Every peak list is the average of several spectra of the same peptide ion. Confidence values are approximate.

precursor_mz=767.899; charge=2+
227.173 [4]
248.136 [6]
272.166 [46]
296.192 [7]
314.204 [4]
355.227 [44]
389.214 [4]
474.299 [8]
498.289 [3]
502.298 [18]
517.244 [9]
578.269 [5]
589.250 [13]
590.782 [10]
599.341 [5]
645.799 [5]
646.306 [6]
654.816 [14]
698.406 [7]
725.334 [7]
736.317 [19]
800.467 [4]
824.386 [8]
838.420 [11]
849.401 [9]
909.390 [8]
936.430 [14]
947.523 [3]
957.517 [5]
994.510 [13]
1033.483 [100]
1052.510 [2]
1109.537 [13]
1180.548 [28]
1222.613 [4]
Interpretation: LLQFPSLFSDDPR
Reliability: very high, 99%
Close rivals: none
Formula: C71H107N17O21 | Intensity explained: 76% | Backbone bonds with an ion: 8 of 12 | Residues whose order the peaks leave open: S9-D11, P12-R13
What each peak is:
227.17: b2
272.17: y2
355.23: b3
389.21: int(LQF)
474.30: a4
502.30: b4
517.24: y9 2+
589.25: y5
590.78: y10 2+
599.34: b5
645.80: y11-H2O 2+
646.31: y11-NH3 2+
654.82: y11 2+
736.32: y6
849.40: y7
936.43: y8
1033.48: y9
1180.55: y10

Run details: Origin (species): Zea mays. Fragmentation mode: CID.